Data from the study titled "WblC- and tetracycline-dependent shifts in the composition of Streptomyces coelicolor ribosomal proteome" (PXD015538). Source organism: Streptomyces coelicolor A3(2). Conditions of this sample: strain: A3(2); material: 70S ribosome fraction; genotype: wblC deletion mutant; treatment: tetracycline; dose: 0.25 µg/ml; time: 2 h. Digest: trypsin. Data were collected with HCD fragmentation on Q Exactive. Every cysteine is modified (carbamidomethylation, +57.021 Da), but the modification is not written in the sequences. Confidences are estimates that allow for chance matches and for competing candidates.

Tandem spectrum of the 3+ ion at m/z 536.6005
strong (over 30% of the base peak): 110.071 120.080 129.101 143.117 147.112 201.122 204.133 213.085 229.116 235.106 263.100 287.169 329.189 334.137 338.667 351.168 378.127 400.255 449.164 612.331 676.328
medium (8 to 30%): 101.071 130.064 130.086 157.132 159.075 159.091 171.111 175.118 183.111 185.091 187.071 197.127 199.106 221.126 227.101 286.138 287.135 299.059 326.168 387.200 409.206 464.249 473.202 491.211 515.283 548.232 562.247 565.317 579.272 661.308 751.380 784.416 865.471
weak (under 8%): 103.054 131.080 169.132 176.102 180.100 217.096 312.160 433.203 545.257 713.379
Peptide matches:
#1 LDFDAVVATPDLM[Oxidation]GK (confident)
Molecular formula: C71H114N16O24S
Explained intensity: 54%
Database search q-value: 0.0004
From protein: Large ribosomal subunit protein uL1 (rplA, P48950)
Stretches of unproven order: L1-D2, F3-D4, V7-T9
Marked peaks: imm(F) = 120.080; y6-CH4SO = 612.331; y6 = 676.328; y1-H2O = 129.101; internal DFD = 378.127; y3-NH3 = 334.137; y3-CH4SO = 287.169; a2 = 201.122; y3 = 351.168; y6^2 = 338.667; b2 = 229.116; internal DFDA = 449.164; y2 = 204.133; y1 = 147.112; y4-CH4SO = 400.255; y4 = 464.249; internal DAV = 286.138; y1-NH3 = 130.086; internal PDL = 326.168; y5 = 579.272; b6 = 661.308; b4-H2O = 473.202; b5 = 562.247; b4 = 491.211; y8-CH4SO = 784.416; internal FDAV = 433.203; y7-CH4SO = 713.379